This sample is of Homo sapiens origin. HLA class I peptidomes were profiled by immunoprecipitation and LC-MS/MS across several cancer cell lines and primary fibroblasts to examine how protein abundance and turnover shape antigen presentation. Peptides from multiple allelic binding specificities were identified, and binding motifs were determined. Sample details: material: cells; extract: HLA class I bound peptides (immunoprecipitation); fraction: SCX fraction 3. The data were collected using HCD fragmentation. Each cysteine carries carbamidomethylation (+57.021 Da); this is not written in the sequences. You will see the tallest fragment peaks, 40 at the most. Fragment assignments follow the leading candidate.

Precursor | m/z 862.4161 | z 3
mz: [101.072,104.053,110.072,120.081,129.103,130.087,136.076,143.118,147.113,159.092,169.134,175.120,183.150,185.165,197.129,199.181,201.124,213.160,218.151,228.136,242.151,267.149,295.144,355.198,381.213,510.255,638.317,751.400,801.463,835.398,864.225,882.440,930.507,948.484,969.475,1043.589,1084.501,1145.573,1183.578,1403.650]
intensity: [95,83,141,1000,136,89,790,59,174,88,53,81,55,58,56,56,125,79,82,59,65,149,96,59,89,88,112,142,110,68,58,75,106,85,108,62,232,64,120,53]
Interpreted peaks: 120.081 = immonium F, 136.076 = immonium Y, 1084.501 = y9, 147.113 = y1, 267.149 = a2, 751.400 = y6, 129.103 = y1-H2O, 201.124 = y2-NH3, 1183.578 = y10, 638.317 = y5, 969.475 = y8, 295.144 = b2, 101.072 = immonium Q, 381.213 = y3, 130.087 = y1-NH3, 510.255 = y4, 948.484 = b9, 104.053 = immonium M, 218.151 = y2, 882.440 = y7, 835.398 = b8, 242.151 = LQ internal, 355.198 = GPVT internal, 197.129 = PV internal, 169.134 = PV-CO internal, 1403.650 = y12
ID: FFEGPVTGIFSGYVN(+0.98)SMLQEYAK - high, 99%
Mods: deamidation on N15; Elemental formula: C121H173N25O36S; Calculated monoisotopic mass: 2584.2196 Da; Intensity explained: 80%; Backbone bonds with an ion: 14 of 22; Residues whose order the peaks leave open: E3-G8, F10-S11, G12-Y13